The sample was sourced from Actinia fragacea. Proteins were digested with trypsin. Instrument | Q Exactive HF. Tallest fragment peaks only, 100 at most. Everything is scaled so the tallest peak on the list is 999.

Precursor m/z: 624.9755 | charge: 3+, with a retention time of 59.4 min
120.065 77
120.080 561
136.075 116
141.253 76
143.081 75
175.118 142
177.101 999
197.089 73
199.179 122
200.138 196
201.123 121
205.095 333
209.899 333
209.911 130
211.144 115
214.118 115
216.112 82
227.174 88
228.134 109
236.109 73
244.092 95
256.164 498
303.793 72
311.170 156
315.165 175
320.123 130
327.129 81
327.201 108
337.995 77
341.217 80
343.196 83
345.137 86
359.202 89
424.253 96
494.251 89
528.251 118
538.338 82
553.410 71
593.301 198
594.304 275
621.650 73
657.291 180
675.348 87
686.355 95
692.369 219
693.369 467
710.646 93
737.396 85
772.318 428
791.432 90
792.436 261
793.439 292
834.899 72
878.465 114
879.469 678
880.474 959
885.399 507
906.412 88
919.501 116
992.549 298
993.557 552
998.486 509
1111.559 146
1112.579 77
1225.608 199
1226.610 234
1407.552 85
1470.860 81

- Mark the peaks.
  175.118: y1 +R, 528.251: y4 +SHE, 657.291: y5 +E, 772.318: y6 +D, 885.399: y7 +L, 998.486: y8 +I, 1111.559: y9 +I, 1225.608: y10 +N, 834.899: y14²⁺, 205.095: b2 +GF, 320.123: b3 +D, 177.101: a2, 315.165: TVN internal, 327.129: DQT-H2O internal, 327.201: VNI internal, 341.217: NII internal, 345.137: DQT internal, 120.080: immonium F, 1226.610: y10 13C

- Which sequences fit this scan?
    GFDQTVNIILDESHER, probability 0.99
Likely co-fragmented peptide: AAILSVVSFSPR (2+), giving 143.081: b2, 256.164: b3, 359.202: y3, 593.301: y5, 692.369: y6, 791.432: y7, 878.465: y8